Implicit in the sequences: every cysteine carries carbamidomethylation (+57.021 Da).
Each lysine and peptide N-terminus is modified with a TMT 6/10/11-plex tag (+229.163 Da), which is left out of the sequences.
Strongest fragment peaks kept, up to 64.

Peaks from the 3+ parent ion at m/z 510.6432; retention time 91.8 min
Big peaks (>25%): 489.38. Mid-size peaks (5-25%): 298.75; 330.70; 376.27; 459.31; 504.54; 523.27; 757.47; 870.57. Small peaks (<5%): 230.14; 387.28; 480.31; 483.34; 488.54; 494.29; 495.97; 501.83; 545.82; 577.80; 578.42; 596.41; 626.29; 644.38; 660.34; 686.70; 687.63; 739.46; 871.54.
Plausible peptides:
* ELATLLHM[+15.9949]K (almost certain, 99%)
Precursor mass error: +1.6 ppm; Intensity explained: 31%; Cleavages seen: 6 of 8; Source protein: Non-homologous end-joining factor 1 (NHEJ1, Q9H9Q4); Position in protein: 152-160; Protein's organism: Homo sapiens; Observed mass: 1528.908 Da; Order not fixed by the main ion series: E1-A3
Peak assignments:
ion	m/z
y3++	330.70
y1	376.27
y4++	387.28
y6++	494.29
b7++	504.54
y2	523.27
b4	644.38
y3	660.34
b5	757.47
b6	870.57
b6 isotope	871.54

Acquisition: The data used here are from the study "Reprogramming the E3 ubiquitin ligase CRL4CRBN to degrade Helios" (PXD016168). The specimen is from Homo sapiens. Urea lysis, reduction/alkylation, methanol/chloroform precipitation, LysC/trypsin digestion, TMT 11-plex labelling, high-pH reversed-phase fractionation into 24 pooled fractions; nanoLC 190 min gradient on Orbitrap Fusion Lumos. Sample details: run type: fraction series; strain: Jurkat; material: cells; health: T-cell acute lymphoblastic leukemia cell line; time: 4 hours; tmt channels: vehicle (DMSO) x3, ALV1 1 µM, ALV2 1 µM; fraction: 3. Proteolytic enzyme: trypsin. Instrument = Orbitrap Fusion Lumos; fragmentation = CID. Expect fragment mass errors of up to 0.5 m/z.